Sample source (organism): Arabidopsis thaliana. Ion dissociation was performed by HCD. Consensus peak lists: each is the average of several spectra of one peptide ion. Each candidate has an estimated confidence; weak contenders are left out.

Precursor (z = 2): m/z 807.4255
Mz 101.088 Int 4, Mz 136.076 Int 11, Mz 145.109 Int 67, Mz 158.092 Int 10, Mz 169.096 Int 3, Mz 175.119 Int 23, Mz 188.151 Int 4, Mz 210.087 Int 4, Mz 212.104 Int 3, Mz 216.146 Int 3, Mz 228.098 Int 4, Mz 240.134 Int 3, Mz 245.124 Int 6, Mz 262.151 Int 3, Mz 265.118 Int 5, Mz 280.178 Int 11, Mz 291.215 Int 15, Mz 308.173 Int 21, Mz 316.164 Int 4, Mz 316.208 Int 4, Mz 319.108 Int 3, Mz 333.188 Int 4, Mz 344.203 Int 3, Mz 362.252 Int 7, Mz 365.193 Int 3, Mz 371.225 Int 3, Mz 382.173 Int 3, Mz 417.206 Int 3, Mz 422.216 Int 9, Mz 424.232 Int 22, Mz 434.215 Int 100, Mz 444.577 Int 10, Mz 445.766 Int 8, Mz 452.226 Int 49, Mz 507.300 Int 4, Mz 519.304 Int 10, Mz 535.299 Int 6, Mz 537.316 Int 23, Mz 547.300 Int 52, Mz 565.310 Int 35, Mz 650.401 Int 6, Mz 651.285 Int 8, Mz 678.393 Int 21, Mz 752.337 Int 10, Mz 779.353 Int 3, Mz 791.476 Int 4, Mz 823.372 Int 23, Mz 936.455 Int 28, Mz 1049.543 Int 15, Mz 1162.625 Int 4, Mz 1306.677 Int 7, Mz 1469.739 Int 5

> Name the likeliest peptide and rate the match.
(itraq4)-YGSLIIATGC(cam)TASR (almost certain)

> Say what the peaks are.
y1	175.12
y2	262.15
y3	333.19
y6	651.29
y7	752.34
y8	823.37
y9	936.46
y10	1049.54
y11	1162.63
y13	1306.68
b1	308.17
b2	365.19
b3	452.23
b4	565.31
b5	678.39
b6	791.48
y1-17	158.09
y2-17	245.12
y3-17	316.16
y4-17	417.21
b3-18	434.22
b4-18	547.30
a1	280.18
a3	424.23
a4	537.32
a5	650.40
internal TGC(cam)	319.11
internal GSLI	371.23
immonium Y	136.08
intact tag	145.11

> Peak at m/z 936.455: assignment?
The peak at m/z 936.455 belongs to y9, i.e. the last 9 residues (IATGCTASR), charge 1+.

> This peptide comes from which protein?
Monodehydroascorbate reductase, chloroplastic/mitochondrial (MDAR5, P92947), residues 172 to 185.

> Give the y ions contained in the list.
y1, y2, y3, y6, y7, y8, y9, y10, y11 and y13.

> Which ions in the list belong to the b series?
b1, b2, b3, b4, b5 and b6.